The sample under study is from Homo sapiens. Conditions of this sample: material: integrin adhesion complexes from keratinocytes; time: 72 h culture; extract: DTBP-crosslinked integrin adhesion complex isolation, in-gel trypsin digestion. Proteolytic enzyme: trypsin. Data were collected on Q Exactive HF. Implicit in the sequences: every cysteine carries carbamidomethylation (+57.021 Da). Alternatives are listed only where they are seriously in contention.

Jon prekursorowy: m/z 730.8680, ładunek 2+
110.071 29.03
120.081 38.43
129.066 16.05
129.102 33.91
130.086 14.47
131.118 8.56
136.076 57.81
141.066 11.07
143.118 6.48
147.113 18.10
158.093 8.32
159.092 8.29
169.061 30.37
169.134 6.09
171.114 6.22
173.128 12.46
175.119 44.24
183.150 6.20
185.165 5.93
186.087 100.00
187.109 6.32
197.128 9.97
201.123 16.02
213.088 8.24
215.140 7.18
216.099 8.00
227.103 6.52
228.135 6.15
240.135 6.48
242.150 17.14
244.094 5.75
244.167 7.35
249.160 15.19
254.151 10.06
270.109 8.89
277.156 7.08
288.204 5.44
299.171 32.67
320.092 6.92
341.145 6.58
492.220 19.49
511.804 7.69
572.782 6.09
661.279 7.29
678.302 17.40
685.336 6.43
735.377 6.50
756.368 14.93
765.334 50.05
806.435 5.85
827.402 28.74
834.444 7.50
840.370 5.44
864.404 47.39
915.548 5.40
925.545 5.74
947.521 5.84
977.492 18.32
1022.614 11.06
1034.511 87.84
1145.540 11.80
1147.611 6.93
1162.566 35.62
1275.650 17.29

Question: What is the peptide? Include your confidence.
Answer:
* GQLQGLVSWGMER - 99%

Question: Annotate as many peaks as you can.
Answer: 175.119: y_1 | 492.220: y_4 | 678.302: y_5 | 765.334: y_6 | 864.404: y_7 | 977.492: y_8 | 1034.511: y_9 | 1162.566: y_10 | 1275.650: y_11 | 186.087: b_2 | 299.171: b_3 | 661.279: y_5-NH3 | 1145.540: y_10-NH3 | 572.782: y_10-H2O++ | 169.061: b_2-NH3 | 158.093: a_2 | 143.118: internal-GL-CO | 171.114: internal-GL | 187.109: internal-VS | 242.150: internal-QL | 159.092: Imm-W

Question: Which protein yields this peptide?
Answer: Kallikrein-14 (KLK14, Q9P0G3), residues 228 to 240.